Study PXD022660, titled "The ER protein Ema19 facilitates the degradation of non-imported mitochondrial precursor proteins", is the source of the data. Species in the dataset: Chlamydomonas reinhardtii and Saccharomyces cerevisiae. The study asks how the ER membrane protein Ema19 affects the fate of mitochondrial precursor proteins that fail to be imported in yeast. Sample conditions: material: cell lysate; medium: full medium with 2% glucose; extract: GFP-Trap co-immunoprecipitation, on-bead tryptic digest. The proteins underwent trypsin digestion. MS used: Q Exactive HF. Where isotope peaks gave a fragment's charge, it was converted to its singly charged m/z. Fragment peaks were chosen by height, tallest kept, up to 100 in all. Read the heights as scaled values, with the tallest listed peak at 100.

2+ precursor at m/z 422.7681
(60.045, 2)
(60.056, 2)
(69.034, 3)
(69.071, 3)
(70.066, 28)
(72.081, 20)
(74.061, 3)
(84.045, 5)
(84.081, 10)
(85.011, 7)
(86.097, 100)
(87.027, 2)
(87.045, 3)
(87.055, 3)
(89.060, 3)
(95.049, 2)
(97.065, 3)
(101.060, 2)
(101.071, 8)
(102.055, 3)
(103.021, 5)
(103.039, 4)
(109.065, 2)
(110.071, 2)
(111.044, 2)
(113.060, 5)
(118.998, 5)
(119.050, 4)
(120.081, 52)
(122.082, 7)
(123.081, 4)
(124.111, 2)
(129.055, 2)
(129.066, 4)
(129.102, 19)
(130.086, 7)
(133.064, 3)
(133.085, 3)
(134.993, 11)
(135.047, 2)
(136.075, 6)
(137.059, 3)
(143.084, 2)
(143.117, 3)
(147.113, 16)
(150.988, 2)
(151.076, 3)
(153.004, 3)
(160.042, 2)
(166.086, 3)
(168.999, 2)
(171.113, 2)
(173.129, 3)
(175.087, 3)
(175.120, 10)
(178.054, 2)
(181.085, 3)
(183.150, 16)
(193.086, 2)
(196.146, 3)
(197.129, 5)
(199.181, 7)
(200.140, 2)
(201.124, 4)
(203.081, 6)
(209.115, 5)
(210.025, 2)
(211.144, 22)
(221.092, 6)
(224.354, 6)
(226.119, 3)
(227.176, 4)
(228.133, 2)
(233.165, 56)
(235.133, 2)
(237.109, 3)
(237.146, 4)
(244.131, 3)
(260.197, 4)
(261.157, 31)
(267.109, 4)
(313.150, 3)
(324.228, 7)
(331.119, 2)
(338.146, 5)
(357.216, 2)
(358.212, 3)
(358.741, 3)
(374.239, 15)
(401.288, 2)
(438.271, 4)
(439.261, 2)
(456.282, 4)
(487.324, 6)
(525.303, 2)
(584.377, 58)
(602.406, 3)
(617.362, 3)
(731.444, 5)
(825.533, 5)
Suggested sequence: IFPLLNK (very high)
Calculated monoisotopic mass: 843.5218 Da
Error: -0.2 ppm
Intensity explained: 63%
Protein match: Ribonuclease Z (TRZ1, P36159)
Protein positions: 801-807
Order not shown by the fragments: none
Assigned peaks:
| m/z | ion |
|---|---|
| 70.066 | imm P |
| 84.081 | imm K-NH3 |
| 86.097 | imm L/I |
| 87.055 | imm N |
| 120.081 | imm F |
| 129.102 | y1-H2O |
| 130.086 | y1-NH3 |
| 147.113 | y1 |
| 183.150 | internal PL-CO |
| 199.181 | internal LL-CO |
| 200.140 | internal LN-CO |
| 211.144 | internal PL |
| 227.176 | internal LL |
| 228.133 | internal LN |
| 233.165 | a2 |
| 244.131 | y2-NH3 |
| 261.157 | b2 |
| 324.228 | internal PLL |
| 357.216 | y3-NH3 |
| 358.212 | b3 |
| 374.239 | y3 |
| 438.271 | internal PLLN |
| 487.324 | y4 |
| 584.377 | b5 |
| 731.444 | y6 |